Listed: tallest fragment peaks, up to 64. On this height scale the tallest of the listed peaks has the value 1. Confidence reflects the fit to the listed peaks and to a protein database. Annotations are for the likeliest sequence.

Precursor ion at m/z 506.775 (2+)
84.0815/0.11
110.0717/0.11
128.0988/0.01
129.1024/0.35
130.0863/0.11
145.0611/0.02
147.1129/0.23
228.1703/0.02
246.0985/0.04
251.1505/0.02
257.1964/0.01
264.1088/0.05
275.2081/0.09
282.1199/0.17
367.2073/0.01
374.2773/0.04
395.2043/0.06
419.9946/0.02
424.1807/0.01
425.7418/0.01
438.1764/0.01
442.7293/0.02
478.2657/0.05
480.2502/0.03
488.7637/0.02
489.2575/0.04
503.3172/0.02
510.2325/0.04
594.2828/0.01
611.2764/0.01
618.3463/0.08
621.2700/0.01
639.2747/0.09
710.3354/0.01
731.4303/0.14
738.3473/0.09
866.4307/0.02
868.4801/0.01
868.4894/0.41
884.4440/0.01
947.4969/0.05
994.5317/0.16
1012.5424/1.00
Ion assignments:
| m/z | ion |
|---|---|
| 147.1129 | y1 |
| 275.2081 | y2 |
| 374.2773 | y3 |
| 503.3172 | y4 |
| 618.3463 | y5 |
| 731.4303 | y6 |
| 868.4894 | y7 |
| 478.2657 | y8++ |
| 145.0611 | b2 |
| 282.1199 | b3 |
| 395.2043 | b4 |
| 510.2325 | b5 |
| 639.2747 | b6 |
| 738.3473 | b7 |
| 866.4307 | b8 |
| 129.1024 | y1-H2O |
| 130.0863 | y1-NH3 |
| 257.1964 | y2-H2O |
| 425.7418 | y7-H2O++ |
| 264.1088 | b3-H2O |
| 367.2073 | a4 |
| 611.2764 | a6 |
| 1012.5424 | precursor |
| 228.1703 | VK internal |
| 251.1505 | HL internal |
| 84.0815 | K-NH3 immonium |
| 110.0717 | H immonium |
First choice: GSHLDEVKK
How sure: 0.99
Calculated mass: 1011.5349 Da; Matched intensity: 88%; Measured neutral mass: 1011.535 Da

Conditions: Sample from Arabidopsis thaliana. Recorded for this sample: strain: Col-0; material: root; treatment: biotin 150 µM, 1 h; extract: streptavidin pull-down of biotinylated proteins. Protease for the digest: trypsin. Measured on Q Exactive HF. Note that fragments of known charge are reported as if singly charged.